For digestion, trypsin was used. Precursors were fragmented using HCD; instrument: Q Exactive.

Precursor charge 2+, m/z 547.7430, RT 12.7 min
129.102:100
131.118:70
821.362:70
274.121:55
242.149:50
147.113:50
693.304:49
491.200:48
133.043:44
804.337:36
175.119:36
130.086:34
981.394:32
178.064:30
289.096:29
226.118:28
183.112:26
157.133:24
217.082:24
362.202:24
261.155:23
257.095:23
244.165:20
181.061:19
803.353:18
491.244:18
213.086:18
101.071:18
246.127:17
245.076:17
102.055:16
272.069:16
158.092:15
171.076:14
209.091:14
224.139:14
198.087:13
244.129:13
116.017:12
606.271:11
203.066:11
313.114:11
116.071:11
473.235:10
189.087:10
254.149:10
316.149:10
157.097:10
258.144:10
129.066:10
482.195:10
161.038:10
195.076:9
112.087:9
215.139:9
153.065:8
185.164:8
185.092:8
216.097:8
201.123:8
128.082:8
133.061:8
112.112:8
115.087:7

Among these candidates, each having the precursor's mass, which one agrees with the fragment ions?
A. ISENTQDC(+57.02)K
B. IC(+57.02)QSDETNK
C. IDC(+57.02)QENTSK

B (IC(+57.02)QSDETNK).

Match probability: 99%
Peak assignments: y1 at 147.113, y2 at 261.155, y3 at 362.202, y4 at 491.244, y4(2+) at 246.127, y5 at 606.271, y6 at 693.304, y7 at 821.362, y8 at 981.394, y8(2+) at 491.200, b2 at 274.121, y1-H2O at 129.102, y1-NH3 at 130.086, y2-NH3 at 244.129, y4-H2O at 473.235, y7-H2O at 803.353, y7-NH3 at 804.337, y8-H2O(2+) at 482.195, immonium Q at 101.071, immonium E at 102.055, immonium C(cam) at 133.043